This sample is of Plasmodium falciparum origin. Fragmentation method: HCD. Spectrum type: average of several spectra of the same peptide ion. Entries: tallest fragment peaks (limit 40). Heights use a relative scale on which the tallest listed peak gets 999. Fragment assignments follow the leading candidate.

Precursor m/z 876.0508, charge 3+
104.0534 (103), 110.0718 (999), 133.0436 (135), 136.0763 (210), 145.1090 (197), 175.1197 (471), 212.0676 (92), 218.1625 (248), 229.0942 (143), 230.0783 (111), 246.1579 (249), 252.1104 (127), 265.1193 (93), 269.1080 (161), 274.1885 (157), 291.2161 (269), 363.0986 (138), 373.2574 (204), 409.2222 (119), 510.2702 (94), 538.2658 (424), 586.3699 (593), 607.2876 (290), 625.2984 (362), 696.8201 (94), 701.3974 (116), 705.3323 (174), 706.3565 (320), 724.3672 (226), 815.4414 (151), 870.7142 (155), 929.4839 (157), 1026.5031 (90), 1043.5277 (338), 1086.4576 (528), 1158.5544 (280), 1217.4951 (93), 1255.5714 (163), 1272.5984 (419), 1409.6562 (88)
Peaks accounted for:
- y1+, 175.1197
- y2+, 274.1885
- y3+, 373.2574
- y5+, 586.3699
- y6+, 701.3974
- y7+, 815.4414
- y8+, 929.4839
- y9+, 1043.5277
- y10+, 1158.5544
- y11+, 1272.5984
- y12+, 1409.6562
- y12++, 705.3323
- b1+, 246.1579
- b2+, 409.2222
- b3+, 538.2658
- b4+, 625.2984
- b5+, 724.3672
- b8+, 1086.4576
- b9+, 1217.4951
- y9-NH3+, 1026.5031
- y11-NH3+, 1255.5714
- y12-NH3++, 696.8201
- b4-H2O+, 607.2876
- b5-H2O+, 706.3565
- a1+, 218.1625
- a3+, 510.2702
- internal NN, 229.0942
- internal ND, 230.0783
- internal HN, 252.1104
- internal MH, 269.1080
- internal C[+57.0215]SD, 363.0986
- imm M, 104.0534
- imm H, 110.0718
- imm C(cam), 133.0436
- imm Y, 136.0763
- whole tag, 145.1090
Ranking: {"[+144.1021]-TYESVC[+57.0215]SDMHNDNNNDNVVVR": 0.99}
Monoisotopic mass: 2625.1306 Da; Share of listed intensity explained: 94%